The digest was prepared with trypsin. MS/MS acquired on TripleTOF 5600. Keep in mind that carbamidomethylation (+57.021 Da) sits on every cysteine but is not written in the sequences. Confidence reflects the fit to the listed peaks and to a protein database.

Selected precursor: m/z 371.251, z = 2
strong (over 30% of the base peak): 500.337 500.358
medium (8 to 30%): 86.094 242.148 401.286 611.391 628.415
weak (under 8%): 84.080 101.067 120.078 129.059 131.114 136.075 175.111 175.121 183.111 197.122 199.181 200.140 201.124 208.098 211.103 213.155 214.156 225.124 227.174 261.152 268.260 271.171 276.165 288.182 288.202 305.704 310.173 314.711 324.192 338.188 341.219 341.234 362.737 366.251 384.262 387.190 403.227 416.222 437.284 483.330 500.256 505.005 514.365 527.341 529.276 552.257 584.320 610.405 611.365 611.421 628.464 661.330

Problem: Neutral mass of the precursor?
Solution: 740.487 Da, found by subtracting 1.00728 from the m/z and multiplying the difference by 2.

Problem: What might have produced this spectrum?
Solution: LGAVILR (prob. 0.98)

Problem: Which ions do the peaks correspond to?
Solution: 175.121 [y1 +R], 288.202 [y2 +L], 401.286 [y3 +I], 500.358 [y4 +V], 628.415 [y6 +GA], 314.711 [y6(2+)], 242.148 [b3 +LGA], 341.219 [b4 +V], 384.262 [y3-NH3], 483.330 [y4-NH3], 611.391 [y6-NH3], 214.156 [a3], 362.737 [precursor-NH3(2+)], 199.181 [int IL-CO], 227.174 [int IL], 86.094 [imm. L/I]

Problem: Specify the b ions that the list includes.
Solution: b3 and b4.

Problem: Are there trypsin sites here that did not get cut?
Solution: There are none.